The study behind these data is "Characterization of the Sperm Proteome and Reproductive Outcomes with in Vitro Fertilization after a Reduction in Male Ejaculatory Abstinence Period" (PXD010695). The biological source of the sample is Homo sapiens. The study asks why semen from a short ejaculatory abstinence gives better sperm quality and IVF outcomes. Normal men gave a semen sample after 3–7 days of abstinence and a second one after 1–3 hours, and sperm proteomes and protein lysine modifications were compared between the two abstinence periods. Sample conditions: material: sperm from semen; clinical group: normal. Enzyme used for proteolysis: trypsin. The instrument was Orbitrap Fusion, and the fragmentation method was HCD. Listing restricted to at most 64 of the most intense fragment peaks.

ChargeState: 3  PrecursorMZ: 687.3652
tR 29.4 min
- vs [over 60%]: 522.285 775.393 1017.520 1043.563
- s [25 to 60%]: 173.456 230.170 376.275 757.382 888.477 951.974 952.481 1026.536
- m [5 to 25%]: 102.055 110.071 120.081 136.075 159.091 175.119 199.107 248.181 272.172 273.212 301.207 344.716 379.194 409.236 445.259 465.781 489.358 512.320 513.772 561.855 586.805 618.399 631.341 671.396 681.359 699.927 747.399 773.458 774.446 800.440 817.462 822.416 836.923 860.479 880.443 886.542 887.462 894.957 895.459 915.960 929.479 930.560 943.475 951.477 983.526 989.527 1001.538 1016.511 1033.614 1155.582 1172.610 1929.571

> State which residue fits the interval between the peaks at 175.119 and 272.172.
It works out to 97.053, which fits proline (P) (residue mass 97.053).

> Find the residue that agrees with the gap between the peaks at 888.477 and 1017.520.
The residue matching the gap of 129.043 is glutamate (E), residue mass 129.043.

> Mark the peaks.
y1: 175.119
y2: 272.172
y5++: 344.716
y6: 817.462
y6++: 409.236
y8: 1043.563
y8++: 522.285
y9: 1172.610
y9++: 586.805
y14++: 836.923
y15++: 880.443
b1: 301.207
b3: 445.259
b4: 631.341
b6: 775.393
b7: 888.477
b8: 1017.520
b14++: 894.957
b15++: 943.475
y5-NH3: 671.396
y6-NH3: 800.440
y7-NH3: 929.479
y8-NH3: 1026.536
y8-NH3++: 513.772
y9-NH3: 1155.582
b6-H2O: 757.382
a1: 273.212
a6: 747.399
a7: 860.479
a8: 989.527
parent-H2O+++: 681.359
imm E: 102.055
imm F: 120.081
imm W: 159.091
intact tag: 230.170
b14++ isotope: 895.459

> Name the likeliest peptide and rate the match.
(+229.16)-ASGWGSIEPEEFLRPR (near certain, 99%)